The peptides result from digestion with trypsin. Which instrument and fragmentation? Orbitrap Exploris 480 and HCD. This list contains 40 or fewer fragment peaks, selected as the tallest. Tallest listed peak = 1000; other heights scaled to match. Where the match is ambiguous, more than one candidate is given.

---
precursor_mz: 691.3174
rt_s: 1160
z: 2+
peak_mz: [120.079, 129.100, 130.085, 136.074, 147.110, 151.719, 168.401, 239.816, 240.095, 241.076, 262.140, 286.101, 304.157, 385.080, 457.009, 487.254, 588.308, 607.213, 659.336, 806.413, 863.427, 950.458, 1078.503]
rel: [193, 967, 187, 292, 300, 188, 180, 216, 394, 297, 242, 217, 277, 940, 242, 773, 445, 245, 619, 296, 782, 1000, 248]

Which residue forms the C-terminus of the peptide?
That is arginine (R).

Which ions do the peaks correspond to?
487.254 y4+
588.308 y5+
659.336 y6+
806.413 y7+
863.427 y8+
950.458 y9+
1078.503 y10+
286.101 b3-H2O+
120.079 imm F

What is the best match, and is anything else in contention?
SSEQSGFATPQSR - 99%

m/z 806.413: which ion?
m/z 806.413 is y7+: the last 7 residues (FATPQSR), charge 1+.

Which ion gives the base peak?
m/z 950.458: y9+, the last 9 residues (SGFATPQSR), charge 1+.

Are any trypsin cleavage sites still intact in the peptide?
The peptide contains none.

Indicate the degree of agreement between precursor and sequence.
The m/z calculates to 691.3208, so the error is -4.9 ppm.